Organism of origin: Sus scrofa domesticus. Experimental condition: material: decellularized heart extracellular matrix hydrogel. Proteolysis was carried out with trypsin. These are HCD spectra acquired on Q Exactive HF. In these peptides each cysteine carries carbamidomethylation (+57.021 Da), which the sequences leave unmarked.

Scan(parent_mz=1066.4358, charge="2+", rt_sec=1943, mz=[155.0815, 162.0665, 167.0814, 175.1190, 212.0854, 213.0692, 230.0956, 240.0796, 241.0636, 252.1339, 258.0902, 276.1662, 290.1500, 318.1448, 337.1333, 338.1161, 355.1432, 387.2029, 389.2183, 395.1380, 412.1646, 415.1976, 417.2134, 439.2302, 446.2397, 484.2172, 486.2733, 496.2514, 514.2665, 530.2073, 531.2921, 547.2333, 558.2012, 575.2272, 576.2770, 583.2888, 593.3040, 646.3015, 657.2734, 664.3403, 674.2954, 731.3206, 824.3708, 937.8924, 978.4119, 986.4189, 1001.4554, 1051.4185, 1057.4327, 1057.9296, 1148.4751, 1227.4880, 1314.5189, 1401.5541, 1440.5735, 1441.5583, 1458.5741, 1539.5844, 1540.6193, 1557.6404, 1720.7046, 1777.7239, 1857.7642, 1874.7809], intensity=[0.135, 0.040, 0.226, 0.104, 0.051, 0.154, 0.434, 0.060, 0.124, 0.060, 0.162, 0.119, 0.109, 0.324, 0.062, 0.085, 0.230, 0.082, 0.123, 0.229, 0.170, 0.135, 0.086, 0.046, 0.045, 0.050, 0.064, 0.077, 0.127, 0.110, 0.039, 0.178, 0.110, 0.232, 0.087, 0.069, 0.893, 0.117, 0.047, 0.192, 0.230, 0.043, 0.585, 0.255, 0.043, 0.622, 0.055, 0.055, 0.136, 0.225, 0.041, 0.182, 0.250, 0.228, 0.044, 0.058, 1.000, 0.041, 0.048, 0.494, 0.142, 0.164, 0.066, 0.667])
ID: CPPGYVGSSCQDCAPGYTR
Assignment confidence: 99%
Formula: C87H130N26O31S3; Mass error: +0.6 ppm; Share of listed intensity explained: 83%; Bonds covered: 16 of 18; Precursor neutral mass: 2130.857 Da
Annotated peaks: y1 at 175.1190, y2 at 276.1662, y3 at 439.2302, y4 at 496.2514, y5 at 593.3040, y6 at 664.3403, y7 at 824.3708, y10 at 1227.4880, y11 at 1314.5189, y12 at 1401.5541, y13 at 1458.5741, y14 at 1557.6404, y15 at 1720.7046, y16 at 1777.7239, y17 at 1874.7809, y17++ at 937.8924, y18++ at 986.4189, b2 at 258.0902, b3 at 355.1432, b4 at 412.1646, b5 at 575.2272, b6 at 674.2954, b7 at 731.3206, y5-NH3 at 576.2770, y13-H2O at 1440.5735, y13-NH3 at 1441.5583, y14-NH3 at 1540.6193, y17-NH3 at 1857.7642, b2-H2O at 240.0796, b3-H2O at 337.1333, a2 at 230.0956, a5 at 547.2333, a6 at 646.3015, precursor-H2O++ at 1057.4327, precursor-NH3++ at 1057.9296, int. PG at 155.0815, int. PPG at 252.1339, int. PGY at 318.1448, int. PPGY at 415.1976, int. PGYV at 417.2134, int. PPGYV at 514.2665